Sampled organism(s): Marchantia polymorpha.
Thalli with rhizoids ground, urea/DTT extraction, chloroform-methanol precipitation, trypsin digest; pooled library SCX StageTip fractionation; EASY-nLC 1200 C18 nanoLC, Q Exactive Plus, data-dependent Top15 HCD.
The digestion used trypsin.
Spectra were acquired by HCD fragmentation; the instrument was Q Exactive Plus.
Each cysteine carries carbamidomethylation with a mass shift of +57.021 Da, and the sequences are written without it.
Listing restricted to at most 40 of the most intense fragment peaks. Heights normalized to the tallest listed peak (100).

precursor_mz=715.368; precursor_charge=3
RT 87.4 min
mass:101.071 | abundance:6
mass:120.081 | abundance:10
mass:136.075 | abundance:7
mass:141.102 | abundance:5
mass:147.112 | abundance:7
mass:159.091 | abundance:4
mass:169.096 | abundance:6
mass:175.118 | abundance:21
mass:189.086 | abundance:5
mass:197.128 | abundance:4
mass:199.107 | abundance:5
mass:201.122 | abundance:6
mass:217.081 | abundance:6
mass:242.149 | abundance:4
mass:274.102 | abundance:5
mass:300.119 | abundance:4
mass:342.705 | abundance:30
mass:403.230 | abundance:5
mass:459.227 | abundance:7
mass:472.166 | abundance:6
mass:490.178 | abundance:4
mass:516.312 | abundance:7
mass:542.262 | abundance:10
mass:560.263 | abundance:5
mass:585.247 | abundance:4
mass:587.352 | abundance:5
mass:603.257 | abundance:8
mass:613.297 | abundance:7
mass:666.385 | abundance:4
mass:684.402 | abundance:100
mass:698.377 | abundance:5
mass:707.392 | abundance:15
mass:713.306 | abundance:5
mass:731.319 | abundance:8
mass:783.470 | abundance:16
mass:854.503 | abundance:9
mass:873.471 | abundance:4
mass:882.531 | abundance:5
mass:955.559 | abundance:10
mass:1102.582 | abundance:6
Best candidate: GDTSELQPTLM(+15.99)TAVPAILDR
P(correct): 99%
PTMs: oxidation on M11
Intensity explained: 82%
Cleavages seen: 13 of 19
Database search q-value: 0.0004
Order taken from the database: G1-T3, S4-E5, P8-L10, L18-D19
Marked peaks:
m/z 684.402: y6
m/z 342.705: y6^2+
m/z 175.118: y1
m/z 783.470: y7
m/z 707.392: y13^2+
m/z 955.559: y9
m/z 854.503: y8
m/z 731.319: b7
m/z 603.257: b6
m/z 516.312: y4
m/z 459.227: internal PTLM(+15.99)
m/z 217.081: internal DT
m/z 169.096: internal PA
m/z 1102.582: y10
m/z 101.071: Q immonium
m/z 472.166: b5-H2O
m/z 199.107: internal PT
m/z 713.306: b7-H2O
m/z 274.102: b3
m/z 587.352: y5
m/z 698.377: y13-H2O^2+
m/z 403.230: y3
m/z 189.086: internal TS
m/z 141.102: internal PA-CO
m/z 585.247: b6-H2O
m/z 666.385: y6-H2O
m/z 242.149: internal LQ
m/z 490.178: b5
m/z 197.128: internal VP